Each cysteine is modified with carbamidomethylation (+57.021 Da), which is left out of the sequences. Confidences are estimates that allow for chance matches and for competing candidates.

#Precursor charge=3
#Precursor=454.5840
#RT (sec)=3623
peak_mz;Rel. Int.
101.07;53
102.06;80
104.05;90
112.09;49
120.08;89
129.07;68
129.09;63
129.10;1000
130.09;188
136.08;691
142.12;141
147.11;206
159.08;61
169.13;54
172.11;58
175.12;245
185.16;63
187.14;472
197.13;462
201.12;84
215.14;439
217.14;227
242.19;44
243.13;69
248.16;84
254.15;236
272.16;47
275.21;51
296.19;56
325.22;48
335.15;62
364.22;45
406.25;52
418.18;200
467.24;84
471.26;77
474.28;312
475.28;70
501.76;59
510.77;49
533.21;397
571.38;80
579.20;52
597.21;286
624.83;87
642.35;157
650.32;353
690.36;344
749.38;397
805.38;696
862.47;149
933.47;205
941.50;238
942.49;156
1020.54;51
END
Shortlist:
1. EIVGTLVDEMKK	high
Formula: C59H104N14O20S
Theoretical neutral mass: 1360.7272 Da
Share of listed intensity explained: 35%
Residues the ladder does not order: E1-I2, G4-T5, D8-E9
Explained peaks: a1+ (102.06) | M immonium (104.05) | y1-H2O+ (129.10) | y1-NH3+ (130.09) | y1+ (147.11) | a2+ (215.14) | b2+ (243.13) | int(GTL-H2O) (254.15) | int(GTL) (272.16) | y2+ (275.21) | y3+ (406.25) | y9-H2O++ (501.76) | y9++ (510.77) | y5+ (650.32) | y6+ (749.38) | y7+ (862.47) | y9+ (1020.54)

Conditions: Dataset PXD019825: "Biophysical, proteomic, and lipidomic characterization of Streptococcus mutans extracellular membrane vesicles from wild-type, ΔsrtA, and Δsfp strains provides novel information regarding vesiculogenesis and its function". The sample originates from Streptococcus mutans serotype C. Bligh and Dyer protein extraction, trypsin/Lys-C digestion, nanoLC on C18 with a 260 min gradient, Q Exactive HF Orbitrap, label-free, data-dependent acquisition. Experimental condition: material: cytoplasmic membrane; medium: Terleckyj defined medium; genotype: srtA deletion. Enzymatic digestion was performed using trypsin. Instrument for these spectra: Q Exactive HF.